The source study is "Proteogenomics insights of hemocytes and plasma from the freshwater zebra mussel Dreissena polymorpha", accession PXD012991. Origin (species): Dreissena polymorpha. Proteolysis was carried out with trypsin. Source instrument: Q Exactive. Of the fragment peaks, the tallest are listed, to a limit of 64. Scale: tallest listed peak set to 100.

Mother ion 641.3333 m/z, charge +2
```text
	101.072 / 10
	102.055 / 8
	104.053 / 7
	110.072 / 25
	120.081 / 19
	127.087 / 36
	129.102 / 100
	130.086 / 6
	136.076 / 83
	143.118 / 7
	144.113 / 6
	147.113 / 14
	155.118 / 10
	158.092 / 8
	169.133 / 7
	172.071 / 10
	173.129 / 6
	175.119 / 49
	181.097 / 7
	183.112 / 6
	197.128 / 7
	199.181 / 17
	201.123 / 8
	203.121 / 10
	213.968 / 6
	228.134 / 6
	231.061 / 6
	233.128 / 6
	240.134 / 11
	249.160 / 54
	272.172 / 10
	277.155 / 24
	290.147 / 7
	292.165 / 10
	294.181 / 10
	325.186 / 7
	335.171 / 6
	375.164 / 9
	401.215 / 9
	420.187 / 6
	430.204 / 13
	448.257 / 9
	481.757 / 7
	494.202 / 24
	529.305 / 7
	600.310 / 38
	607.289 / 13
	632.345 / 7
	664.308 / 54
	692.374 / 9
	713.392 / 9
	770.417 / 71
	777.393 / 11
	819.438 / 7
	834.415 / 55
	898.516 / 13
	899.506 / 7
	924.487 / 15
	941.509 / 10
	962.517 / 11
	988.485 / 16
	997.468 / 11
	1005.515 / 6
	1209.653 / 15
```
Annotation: imm(M) at 104.05 | imm(Y) at 136.08 | y1-NH3 at 158.09 | y1 at 175.12 | GIG internal at 228.13 | a2 at 249.16 | b2 at 277.16 | y2 at 290.15 | y4-CH4SO at 430.20 | b3 at 448.26 | y4 at 494.20 | y6-CH4SO at 600.31 | y5 at 607.29 | y6 at 664.31 | y7-CH4SO at 713.39 | y8-CH4SO at 770.42 | y7 at 777.39 | y8 at 834.42 | y9-NH3 at 988.49 | y9 at 1005.52
Ranked matches:
* IYK[Carbamyl]GIGIGM[Oxidation]DR [0.90]
Modified residues: carbamylation on K3 and oxidation on M9
Calculated monoisotopic mass: 1280.6547 Da
Error: -2.1 ppm
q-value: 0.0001
From protein: Pyruvate kinase (DPMN_181123, A0A9D4I507)
Position in protein: 542-552
Organism: Dreissena polymorpha
Precursor neutral mass: 1280.652 Da